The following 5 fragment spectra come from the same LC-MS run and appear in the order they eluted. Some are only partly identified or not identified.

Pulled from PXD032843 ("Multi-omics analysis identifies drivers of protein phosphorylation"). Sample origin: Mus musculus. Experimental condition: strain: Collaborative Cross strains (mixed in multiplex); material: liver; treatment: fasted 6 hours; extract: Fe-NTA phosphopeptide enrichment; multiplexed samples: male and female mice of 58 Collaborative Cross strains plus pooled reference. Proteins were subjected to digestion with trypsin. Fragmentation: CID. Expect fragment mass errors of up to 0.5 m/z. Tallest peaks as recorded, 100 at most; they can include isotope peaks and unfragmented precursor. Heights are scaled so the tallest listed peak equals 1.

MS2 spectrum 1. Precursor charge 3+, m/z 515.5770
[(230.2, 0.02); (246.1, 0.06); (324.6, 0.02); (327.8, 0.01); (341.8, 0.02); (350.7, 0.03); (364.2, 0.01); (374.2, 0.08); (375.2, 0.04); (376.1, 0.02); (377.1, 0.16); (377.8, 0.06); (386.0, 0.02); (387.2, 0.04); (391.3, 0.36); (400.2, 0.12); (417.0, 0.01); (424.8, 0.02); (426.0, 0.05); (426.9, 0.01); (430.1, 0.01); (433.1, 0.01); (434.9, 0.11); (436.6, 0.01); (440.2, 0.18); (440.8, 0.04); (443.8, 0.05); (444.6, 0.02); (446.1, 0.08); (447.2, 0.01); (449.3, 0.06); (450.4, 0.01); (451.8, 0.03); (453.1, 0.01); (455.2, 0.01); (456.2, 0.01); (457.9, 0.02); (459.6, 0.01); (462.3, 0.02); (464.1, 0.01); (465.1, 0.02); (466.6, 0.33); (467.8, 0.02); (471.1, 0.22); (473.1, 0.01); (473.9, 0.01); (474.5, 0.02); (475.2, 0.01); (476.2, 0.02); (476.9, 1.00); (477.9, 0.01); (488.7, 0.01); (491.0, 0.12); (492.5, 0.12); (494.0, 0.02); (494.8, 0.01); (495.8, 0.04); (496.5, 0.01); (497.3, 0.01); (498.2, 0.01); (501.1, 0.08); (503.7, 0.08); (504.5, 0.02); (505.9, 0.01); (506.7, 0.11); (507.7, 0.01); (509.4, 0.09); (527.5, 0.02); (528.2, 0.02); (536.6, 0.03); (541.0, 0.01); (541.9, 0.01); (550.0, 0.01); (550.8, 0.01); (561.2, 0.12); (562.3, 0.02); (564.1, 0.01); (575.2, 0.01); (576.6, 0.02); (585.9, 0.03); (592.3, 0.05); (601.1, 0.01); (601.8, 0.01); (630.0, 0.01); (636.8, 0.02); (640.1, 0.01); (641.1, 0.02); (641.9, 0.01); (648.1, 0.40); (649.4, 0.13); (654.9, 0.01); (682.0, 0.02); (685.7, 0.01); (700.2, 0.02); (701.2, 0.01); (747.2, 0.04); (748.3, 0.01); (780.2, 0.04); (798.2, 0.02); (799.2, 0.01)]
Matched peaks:
246.1: y2
446.1: y4
561.2: y5
648.1: y6
747.2: y7
798.2: b6
449.3: b7 2+
492.5: b8 2+
585.9: b10 2+
471.1: b3-H3PO4
700.2: b6-H3PO4
350.7: b6-H3PO4 2+
440.2: b7-H2O 2+
443.8: b8-H3PO4 2+
501.1: b9-H3PO4 2+
447.2: y4 13C
562.3: y5 13C
748.3: y7 13C
799.2: b6 13C
Putative peptide: (tmt)-TAS(ph)AGTVSDAEAR
Chance of being right: 75%
Not ruled out: (tmt)-T(ph)ASAGTVSDAEAR 20%
Localization is not certain.
Protein: Ras association (RalGDS/AF-6) and pleckstrin homology domains 1 (Raph1, F2Z3U3); Protein's organism: Mus musculus

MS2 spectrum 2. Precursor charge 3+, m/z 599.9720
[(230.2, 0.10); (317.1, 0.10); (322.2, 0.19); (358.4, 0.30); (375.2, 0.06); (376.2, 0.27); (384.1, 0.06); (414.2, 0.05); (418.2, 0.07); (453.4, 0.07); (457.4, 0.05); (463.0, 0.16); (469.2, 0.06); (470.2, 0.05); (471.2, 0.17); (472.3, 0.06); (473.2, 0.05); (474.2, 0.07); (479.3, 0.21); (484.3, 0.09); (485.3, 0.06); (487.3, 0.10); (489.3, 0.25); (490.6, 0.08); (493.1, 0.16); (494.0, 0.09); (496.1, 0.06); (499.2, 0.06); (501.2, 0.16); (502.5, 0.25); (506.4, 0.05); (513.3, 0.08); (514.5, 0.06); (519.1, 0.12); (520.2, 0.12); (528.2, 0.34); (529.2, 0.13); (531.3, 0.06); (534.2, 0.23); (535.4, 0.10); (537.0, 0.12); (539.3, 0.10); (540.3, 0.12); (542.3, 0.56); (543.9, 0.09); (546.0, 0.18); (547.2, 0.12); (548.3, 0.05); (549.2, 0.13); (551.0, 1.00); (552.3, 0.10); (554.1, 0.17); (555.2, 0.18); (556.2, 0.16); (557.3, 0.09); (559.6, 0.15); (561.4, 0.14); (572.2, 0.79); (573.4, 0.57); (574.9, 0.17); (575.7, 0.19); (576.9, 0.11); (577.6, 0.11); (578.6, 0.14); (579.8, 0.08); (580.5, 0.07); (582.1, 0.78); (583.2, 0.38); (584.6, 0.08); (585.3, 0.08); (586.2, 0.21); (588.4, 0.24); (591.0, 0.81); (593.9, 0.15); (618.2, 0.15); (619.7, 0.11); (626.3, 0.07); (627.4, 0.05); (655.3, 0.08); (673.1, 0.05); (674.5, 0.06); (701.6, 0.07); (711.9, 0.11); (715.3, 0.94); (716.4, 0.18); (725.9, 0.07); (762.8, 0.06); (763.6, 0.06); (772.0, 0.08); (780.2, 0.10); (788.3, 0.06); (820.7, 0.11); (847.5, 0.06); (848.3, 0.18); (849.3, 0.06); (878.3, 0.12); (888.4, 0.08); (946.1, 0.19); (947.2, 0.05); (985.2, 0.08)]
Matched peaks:
376.2: y1
489.3: y2
618.2: y3
715.3: y4
701.6: y9 2+
673.1: b3
542.3: b6 2+
591.0: b7 2+
711.9: b9 2+
471.2: y2-H2O
848.3: b5-H3PO4
493.1: b6-H3PO4 2+
716.4: y4 13C
849.3: b5-H3PO4 13C
Putative peptide: (tmt)-S(ph)FEC(cam)LHPEIK(tmt)
Chance of being right: 99%
Explained intensity: 24%; Backbone bonds with an ion: 6 of 9; Protein: Complement factor I (Cfi, Q61129); Protein's organism: Mus musculus

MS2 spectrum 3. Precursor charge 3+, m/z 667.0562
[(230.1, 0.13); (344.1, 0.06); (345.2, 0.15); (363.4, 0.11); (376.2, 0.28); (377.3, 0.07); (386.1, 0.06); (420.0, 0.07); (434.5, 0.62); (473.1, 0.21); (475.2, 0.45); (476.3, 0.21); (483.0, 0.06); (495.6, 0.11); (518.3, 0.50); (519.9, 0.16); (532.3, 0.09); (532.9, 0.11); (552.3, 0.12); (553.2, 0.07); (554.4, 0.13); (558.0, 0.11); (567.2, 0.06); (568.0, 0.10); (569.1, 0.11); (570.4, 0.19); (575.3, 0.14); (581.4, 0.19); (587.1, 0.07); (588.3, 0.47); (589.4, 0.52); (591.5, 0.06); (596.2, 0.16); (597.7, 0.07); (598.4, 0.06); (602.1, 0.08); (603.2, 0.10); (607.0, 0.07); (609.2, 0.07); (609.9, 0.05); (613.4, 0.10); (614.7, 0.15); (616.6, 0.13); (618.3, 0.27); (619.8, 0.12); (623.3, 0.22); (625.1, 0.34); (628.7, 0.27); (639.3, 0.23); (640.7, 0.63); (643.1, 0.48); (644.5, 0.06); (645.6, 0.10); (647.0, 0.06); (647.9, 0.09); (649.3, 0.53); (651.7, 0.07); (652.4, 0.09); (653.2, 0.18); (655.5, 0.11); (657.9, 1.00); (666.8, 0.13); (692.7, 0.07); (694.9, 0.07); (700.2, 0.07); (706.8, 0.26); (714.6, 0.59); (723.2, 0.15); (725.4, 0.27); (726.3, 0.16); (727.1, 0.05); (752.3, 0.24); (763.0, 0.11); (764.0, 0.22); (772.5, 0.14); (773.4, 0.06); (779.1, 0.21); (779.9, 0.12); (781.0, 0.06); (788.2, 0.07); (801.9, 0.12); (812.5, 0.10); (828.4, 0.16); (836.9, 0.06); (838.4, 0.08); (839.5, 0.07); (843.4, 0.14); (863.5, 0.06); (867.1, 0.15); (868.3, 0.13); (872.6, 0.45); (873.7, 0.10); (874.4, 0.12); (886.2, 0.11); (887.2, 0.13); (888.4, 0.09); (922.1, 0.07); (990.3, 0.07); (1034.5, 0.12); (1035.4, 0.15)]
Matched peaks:
376.2: y1
475.2: y2
725.4: y4
838.4: y5
518.3: y7 2+
657.9: y9 2+
828.4: y12 2+
345.2: b1
581.4: b8 2+
763.0: b11 2+
812.5: b12 2+
570.4: y3-H2O
434.5: b6-H3PO4 2+
552.3: y8-H3PO4 2+ or y12 3+
588.3: b3 or y3
706.8: b10 2+ or y10 2+
377.3: y1 13C
726.3: y4 13C
Putative peptide: (tmt)-DSRPLS(ph)PVLHLVK(tmt)
Chance of being right: 70%
Not ruled out: (tmt)-DS(ph)RPLSPVLHLVK(tmt) 30%
Localization is not certain.
Protein: SEC24 homolog B, COPII coat complex component (Sec24b, Q80ZX0); Protein's organism: Mus musculus

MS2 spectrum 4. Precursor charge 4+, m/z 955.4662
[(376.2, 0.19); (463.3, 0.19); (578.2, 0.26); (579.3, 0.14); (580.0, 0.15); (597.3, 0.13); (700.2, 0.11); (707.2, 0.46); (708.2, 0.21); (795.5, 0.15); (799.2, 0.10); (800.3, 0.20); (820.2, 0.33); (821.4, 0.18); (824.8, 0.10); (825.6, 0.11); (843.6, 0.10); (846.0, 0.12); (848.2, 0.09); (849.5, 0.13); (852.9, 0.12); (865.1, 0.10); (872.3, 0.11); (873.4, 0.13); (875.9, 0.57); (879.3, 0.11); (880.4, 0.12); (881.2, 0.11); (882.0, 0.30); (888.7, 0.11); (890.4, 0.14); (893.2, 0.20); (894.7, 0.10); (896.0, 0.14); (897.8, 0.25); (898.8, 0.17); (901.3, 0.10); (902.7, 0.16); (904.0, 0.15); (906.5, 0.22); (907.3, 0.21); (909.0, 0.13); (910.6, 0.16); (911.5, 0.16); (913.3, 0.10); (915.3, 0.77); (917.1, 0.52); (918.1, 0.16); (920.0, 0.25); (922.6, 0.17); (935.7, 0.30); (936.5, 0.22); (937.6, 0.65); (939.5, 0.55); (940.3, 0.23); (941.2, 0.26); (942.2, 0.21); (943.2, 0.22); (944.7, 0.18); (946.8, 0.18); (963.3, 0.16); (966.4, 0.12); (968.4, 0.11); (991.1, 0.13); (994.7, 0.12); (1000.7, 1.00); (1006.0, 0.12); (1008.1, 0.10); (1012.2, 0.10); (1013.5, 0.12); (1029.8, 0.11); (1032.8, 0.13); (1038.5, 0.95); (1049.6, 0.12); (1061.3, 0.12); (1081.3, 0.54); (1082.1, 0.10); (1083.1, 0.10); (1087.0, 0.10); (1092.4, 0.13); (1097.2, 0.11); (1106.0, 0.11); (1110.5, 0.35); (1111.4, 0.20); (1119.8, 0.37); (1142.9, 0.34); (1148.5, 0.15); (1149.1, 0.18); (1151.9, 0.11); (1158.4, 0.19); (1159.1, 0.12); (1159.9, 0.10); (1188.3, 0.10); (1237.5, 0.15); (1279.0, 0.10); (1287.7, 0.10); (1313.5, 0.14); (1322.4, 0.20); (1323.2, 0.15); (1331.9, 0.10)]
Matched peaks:
376.2: y1
463.3: y2
578.2: y3
707.2: y4
820.2: y5
1158.4: y9
1287.7: b20 2+
1000.7: b25 3+
1081.3: b27 3+
1119.8: b28 3+
937.6: y25-H3PO4 3+
893.2: b5-H2O
1092.4: b7-H2O
597.3: b8-H3PO4 2+
1061.3: y8 or b16-H3PO4 2+
1110.5: b16 2+ or b7
579.3: y3 13C
708.2: y4 13C
Putative peptide: (tmt)-RNS(ph)PM(ox)AQT(ph)PPC(cam)HLPNIPGVTSPGALIEDSK(tmt)
Chance of being right: 90%
Not ruled out: (tmt)-RNSPM(ox)AQTPPC(cam)HLPNIPGVT(ph)S(ph)PGALIEDSK(tmt) 5%
Localization is not certain.
Explained intensity: 27%; Backbone bonds with an ion: 7 of 29; Protein: Eukaryotic translation initiation factor 4E-binding protein 2 (Eif4ebp2, P70445); Protein's organism: Mus musculus

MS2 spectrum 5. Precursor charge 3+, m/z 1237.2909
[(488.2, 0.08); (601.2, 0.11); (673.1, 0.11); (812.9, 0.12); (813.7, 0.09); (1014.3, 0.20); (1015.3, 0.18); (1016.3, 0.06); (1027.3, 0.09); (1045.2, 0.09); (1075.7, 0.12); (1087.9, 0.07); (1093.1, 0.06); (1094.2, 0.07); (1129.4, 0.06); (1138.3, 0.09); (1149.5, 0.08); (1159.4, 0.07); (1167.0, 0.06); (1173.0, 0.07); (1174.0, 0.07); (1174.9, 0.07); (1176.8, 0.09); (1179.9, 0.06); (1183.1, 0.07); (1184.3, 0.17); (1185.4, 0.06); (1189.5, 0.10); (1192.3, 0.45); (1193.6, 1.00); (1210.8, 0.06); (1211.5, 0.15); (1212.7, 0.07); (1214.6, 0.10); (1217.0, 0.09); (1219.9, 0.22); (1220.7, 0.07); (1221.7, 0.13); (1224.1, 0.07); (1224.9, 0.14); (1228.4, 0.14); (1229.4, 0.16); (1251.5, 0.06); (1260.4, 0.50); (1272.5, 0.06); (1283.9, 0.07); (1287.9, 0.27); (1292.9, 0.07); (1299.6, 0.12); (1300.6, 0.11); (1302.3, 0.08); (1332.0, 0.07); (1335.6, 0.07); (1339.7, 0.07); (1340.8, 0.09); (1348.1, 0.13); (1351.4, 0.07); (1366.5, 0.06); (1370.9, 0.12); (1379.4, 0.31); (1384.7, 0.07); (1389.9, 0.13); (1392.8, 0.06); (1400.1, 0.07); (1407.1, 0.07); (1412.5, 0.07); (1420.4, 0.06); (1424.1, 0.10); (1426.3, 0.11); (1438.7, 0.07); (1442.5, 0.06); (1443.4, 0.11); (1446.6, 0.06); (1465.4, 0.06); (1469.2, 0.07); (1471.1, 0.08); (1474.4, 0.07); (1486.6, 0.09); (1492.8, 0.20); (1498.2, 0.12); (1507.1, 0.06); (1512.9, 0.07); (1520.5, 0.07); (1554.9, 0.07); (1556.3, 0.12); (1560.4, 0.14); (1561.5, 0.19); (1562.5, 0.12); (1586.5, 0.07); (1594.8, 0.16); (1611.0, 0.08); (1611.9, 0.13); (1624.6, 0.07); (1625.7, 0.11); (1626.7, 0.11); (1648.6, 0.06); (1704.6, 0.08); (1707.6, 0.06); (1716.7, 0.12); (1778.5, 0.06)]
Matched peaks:
488.2: y4
601.2: y5
1014.3: y9
1219.9: y24 2+
1045.2: b6
1272.5: b8
1149.5: b19 2+
1611.9: b28 2+
1260.4: y25-H2O 2+
1192.3: b21-H3PO4 2+
1339.7: b23-H2O 2+
1299.6: y12 or b23-H3PO4 2+
Putative peptide: (tmt)-S(ph)LEQYDQVPDGVSGTSLPDLATLNEGILLAER
Chance of being right: 25%
Not ruled out: (tmt)-SLEQYDQVPDGVSGTS(ph)LPDLATLNEGILLAER 25%; (tmt)-SLEQY(ph)DQVPDGVSGTSLPDLATLNEGILLAER 15%; (tmt)-SLEQYDQVPDGVS(ph)GTSLPDLATLNEGILLAER 10%; other 25%
Localization is not certain.